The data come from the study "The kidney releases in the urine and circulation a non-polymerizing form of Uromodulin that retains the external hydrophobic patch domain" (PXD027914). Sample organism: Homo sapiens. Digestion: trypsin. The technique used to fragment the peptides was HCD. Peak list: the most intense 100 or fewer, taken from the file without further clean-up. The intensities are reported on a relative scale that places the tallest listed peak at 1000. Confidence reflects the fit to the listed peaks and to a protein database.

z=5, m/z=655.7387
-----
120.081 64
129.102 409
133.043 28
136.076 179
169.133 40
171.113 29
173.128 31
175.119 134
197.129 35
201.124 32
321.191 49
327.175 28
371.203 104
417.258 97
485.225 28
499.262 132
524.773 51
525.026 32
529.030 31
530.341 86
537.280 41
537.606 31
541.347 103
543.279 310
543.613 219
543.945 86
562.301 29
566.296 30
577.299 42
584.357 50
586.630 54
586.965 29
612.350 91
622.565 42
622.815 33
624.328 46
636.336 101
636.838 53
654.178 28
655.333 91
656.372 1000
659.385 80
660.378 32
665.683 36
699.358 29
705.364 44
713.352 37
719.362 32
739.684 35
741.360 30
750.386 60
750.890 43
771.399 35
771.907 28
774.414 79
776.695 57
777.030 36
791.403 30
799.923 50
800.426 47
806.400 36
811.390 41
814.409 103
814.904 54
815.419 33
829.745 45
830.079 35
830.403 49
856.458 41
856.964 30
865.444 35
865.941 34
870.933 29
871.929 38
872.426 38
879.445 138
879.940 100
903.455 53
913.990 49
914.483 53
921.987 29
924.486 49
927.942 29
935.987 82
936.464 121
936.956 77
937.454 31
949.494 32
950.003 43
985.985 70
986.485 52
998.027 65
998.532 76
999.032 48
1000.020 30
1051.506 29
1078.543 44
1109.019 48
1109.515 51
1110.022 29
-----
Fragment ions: 175.119 is y1, 636.336 is y10²⁺, 750.386 is y12²⁺, 799.923 is y13²⁺, 856.458 is y14²⁺, 913.990 is y15²⁺, 949.494 is y16²⁺, 998.027 is y17²⁺, 665.683 is y17³⁺, 171.113 is b2, 924.486 is b9, 791.403 is y13-NH3²⁺, 830.403 is b16-NH3²⁺, 879.445 is b17-H2O²⁺, 935.987 is b18-H2O²⁺, 936.464 is b18-NH3²⁺, 120.081 is immonium F, 133.043 is immonium C(cam), 636.838 is y10²⁺ 13C, 750.890 is y12²⁺ 13C, 800.426 is y13²⁺ 13C, 856.964 is y14²⁺ 13C, 879.940 is b17-H2O²⁺ 13C, 950.003 is y16²⁺ 13C, 998.532 is y17²⁺ 13C, 999.032 is y17²⁺ 13C2
Rank 1: LGGDPEKINPVC(cam)PADLVIDHSIQVDFNRR
Confidence: 90%
Mods: carbamidomethylation on C12
Precursor error: +0.2 ppm
Backbone bonds with an ion: 10 of 28
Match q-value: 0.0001
Protein's organism: Homo sapiens
Neutral mass: 3273.657 Da